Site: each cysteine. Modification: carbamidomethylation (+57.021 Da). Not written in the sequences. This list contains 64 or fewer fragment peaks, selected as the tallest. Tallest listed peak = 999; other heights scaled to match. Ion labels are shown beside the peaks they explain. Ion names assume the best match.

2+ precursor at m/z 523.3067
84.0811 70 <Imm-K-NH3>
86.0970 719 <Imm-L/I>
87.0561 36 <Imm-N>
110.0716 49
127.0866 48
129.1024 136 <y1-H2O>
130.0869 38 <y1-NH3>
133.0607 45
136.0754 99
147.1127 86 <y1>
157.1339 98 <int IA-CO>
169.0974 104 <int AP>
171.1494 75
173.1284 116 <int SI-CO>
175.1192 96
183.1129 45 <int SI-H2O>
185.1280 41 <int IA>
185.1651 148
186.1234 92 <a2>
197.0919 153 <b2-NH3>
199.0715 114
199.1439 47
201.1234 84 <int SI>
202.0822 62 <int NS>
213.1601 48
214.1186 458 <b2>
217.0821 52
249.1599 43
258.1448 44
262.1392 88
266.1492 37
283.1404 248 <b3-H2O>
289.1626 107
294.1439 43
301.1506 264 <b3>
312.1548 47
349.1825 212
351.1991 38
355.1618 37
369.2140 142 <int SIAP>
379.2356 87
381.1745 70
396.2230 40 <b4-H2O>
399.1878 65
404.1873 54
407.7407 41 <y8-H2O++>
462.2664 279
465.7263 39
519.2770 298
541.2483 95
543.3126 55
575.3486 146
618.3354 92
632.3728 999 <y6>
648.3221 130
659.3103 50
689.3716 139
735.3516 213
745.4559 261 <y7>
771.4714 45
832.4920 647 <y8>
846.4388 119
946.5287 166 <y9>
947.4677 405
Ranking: {"VNSIAPGLFK": 0.50, "VNSIAPGIFK": 0.50}
The sequence fits with Ile and with Leu.

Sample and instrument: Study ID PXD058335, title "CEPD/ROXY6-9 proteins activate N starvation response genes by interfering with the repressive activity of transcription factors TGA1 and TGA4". Source organism: Arabidopsis thaliana. Recorded for this sample: strain: Col-0; material: root; treatment: biotin 150 µM, 1 h; extract: streptavidin pull-down of biotinylated proteins. Cleavage enzyme: trypsin. The data come from Q Exactive HF. Where isotope peaks gave a fragment's charge, it was converted to its singly charged m/z.